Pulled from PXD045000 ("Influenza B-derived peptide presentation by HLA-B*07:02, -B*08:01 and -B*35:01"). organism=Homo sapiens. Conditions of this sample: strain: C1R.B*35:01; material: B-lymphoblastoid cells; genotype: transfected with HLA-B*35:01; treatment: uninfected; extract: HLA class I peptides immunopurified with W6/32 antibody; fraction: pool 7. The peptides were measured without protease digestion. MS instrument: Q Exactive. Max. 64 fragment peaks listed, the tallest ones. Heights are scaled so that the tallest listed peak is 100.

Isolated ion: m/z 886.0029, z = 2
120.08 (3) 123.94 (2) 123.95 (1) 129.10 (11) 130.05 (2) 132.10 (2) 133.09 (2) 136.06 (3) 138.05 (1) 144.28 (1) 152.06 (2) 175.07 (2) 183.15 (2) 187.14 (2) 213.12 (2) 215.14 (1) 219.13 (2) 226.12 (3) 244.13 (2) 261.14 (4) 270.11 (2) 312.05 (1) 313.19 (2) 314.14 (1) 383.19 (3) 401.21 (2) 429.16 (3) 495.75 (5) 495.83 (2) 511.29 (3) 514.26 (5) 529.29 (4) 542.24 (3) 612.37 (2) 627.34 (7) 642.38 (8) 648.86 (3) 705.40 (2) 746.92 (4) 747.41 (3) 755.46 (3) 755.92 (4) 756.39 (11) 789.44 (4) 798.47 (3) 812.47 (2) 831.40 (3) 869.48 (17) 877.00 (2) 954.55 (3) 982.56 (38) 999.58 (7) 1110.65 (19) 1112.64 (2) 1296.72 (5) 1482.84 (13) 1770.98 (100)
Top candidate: DRLEIELLKGETILE
Estimated confidence: 99%
PTMs: none; Monoisotopic mass: 1769.9775 Da; Backbone bonds with an ion: 9 of 14; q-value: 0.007; Species: Homo sapiens; Precursor neutral mass: 1769.991 Da
Ion assignments: y1-H2O 130.05 | y2 261.14 | internal GETI 401.21 | b4 514.26 | b5 627.34 | b11++ 648.86 | b13-H2O++ 746.92 | b13-NH3++ 747.41 | b13++ 755.92 | b6 756.39 | y7 789.44 | b14++ 812.47 | b7 869.48 | prec-H2O++ 877.00 | b8 982.56 | b9 1110.65 | b11 1296.72 | y13-NH3 1482.84 | prec 1770.98